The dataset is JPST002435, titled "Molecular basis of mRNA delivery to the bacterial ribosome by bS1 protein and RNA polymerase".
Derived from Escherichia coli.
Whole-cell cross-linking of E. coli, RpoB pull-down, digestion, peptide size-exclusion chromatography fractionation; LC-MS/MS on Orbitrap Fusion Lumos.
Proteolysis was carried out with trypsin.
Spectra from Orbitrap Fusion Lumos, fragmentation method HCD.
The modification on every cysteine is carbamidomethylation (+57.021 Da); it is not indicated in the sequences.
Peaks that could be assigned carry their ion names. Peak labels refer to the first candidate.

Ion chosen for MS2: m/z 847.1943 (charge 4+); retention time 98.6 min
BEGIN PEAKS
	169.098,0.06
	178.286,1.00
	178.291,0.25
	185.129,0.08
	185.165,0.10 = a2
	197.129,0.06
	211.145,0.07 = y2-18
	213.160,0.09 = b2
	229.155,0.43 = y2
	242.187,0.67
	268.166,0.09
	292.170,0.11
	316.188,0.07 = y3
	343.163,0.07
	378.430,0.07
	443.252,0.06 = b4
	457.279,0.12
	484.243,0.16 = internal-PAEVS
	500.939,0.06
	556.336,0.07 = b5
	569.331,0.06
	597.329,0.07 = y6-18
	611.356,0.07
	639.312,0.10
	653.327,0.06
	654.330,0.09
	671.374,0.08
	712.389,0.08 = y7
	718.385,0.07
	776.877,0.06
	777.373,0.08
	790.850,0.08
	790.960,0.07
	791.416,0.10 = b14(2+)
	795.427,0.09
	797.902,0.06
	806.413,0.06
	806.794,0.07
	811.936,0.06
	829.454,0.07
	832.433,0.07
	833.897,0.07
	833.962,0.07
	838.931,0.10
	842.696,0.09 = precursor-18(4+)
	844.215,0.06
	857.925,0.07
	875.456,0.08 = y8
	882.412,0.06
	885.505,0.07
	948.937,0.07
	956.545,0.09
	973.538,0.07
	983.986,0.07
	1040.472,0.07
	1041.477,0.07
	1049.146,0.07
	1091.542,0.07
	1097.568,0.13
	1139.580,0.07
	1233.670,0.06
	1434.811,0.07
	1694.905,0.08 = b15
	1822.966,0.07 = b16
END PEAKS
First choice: IVTEIFEEVAEAHLIQPTFITEYPAEVSPL
Match probability: 90%
Chemical formula: C158H241N33O49 | Calculated mass: 3384.7381 Da | Cleavages seen: 10 of 29 | Source protein: Lysine--tRNA ligase (lysS, Q8XD57) | Protein's organism: Escherichia coli | Peptide ends: one end was not made by the enzyme